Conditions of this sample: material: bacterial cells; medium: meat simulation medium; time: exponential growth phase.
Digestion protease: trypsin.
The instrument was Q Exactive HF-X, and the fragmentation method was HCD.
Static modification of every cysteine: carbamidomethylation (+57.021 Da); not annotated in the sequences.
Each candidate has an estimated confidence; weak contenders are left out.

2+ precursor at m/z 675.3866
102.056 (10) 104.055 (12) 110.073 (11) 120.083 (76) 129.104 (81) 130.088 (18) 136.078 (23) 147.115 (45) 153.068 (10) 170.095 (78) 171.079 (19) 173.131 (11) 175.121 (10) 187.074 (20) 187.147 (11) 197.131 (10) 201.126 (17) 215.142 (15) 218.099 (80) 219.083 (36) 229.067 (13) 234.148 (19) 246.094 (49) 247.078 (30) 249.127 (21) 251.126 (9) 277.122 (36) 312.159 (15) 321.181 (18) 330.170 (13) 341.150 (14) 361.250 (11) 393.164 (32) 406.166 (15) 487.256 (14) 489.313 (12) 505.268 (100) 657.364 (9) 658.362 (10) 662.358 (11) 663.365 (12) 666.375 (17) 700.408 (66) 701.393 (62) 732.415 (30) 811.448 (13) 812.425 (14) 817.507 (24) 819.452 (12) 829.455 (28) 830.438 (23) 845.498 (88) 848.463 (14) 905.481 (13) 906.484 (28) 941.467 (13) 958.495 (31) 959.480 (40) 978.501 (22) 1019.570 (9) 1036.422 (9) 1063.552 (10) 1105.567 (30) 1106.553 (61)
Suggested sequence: YRDILAIPSSSK (90%)
Elemental formula: C60H100N16O19; Calculated monoisotopic mass: 1348.7351 Da; Intensity explained: 28%; Backbone bonds with an ion: 5 of 11; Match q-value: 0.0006; From protein: RNA polymerase factor sigma-54 (rpoN, A0AAW9K617); Location: 435-446; Organism: Carnobacterium maltaromaticum; Measured neutral mass: 1348.759 Da; Residues the ladder does not order: Y1-A6, P8-S9
Fragment annotation: 147.12 [y1], 234.15 [y2], 321.18 [y3], 505.27 [y5], 732.42 [b6], 845.50 [b7], 129.10 [y1-H2O], 130.09 [y1-NH3], 487.26 [y5-H2O], 817.51 [a7], 666.38 [precursor-H2O^2], 136.08 [imm. Y]